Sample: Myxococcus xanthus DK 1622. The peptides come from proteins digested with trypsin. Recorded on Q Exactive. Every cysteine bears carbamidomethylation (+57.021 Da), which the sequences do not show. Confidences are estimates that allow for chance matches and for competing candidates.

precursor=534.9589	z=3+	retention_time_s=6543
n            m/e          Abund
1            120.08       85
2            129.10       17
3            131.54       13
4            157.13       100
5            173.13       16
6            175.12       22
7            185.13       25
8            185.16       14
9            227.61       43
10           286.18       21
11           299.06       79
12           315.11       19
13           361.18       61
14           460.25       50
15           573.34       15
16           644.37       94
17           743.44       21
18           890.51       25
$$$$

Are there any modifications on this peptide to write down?
No modification to report.

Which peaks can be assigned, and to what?
175.12 -> y1, 361.18 -> y3, 460.25 -> y4, 573.34 -> y5, 644.37 -> y6, 743.44 -> y7, 890.51 -> y8, 185.13 -> b2, 286.18 -> b3, 157.13 -> a2, 315.11 -> int PGC, 120.08 -> imm(F)

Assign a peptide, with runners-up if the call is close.
1. ALTPGCLFVALVGER	confident